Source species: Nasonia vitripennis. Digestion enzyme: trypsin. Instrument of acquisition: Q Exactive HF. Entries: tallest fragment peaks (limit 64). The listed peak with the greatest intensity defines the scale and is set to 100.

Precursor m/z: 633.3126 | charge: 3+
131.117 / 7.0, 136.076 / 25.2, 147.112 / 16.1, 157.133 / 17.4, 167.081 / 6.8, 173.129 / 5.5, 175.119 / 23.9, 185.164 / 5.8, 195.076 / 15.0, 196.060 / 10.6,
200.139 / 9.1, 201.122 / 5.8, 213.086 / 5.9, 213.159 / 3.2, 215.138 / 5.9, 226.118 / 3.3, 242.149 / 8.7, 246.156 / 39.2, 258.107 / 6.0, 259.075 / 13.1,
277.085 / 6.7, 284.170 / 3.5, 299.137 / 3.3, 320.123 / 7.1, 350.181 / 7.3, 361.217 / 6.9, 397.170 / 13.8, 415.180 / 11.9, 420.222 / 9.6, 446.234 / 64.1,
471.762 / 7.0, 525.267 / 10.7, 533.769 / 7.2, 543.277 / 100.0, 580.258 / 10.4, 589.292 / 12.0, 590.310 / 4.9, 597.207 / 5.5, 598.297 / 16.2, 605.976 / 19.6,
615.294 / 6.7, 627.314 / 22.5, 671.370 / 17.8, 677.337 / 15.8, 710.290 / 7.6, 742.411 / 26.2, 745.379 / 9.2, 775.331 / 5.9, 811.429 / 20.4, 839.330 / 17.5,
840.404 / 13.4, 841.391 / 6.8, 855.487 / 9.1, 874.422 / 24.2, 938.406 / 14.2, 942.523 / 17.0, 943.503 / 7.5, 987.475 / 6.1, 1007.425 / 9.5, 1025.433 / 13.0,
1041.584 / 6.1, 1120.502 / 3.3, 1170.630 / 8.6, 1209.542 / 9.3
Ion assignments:
147.112 → y1
543.277 → y5
671.370 → y6
742.411 → y7
855.487 → y8
942.523 → y9
471.762 → y9 2+
1041.584 → y10
1170.630 → y11
811.429 → y16 2+
277.085 → b2
525.267 → y5-H2O
213.086 → b2-CH4SO
259.075 → b2-H2O
597.207 → b6-H2O
710.290 → b7-H2O
839.330 → b8-H2O
938.406 → b9-H2O
1025.433 → b10-H2O
1209.542 → b12-H2O
627.314 → precursor-H2O 3+
173.129 → int(SL-CO)
200.139 → int(AK)
201.122 → int(SL)
397.170 → int(PPSD)
Peptide matches: {"EM(+15.99)GGSHIEVSLAKPPSDK": "90%"}
Elemental formula: C80H132N22O29S; Calculated monoisotopic mass: 1896.9251 Da; Error: -4.8 ppm; Bond coverage: 9 of 17; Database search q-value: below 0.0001; Residues whose order the peaks leave open: E1-M2, G3-I7, P14-D17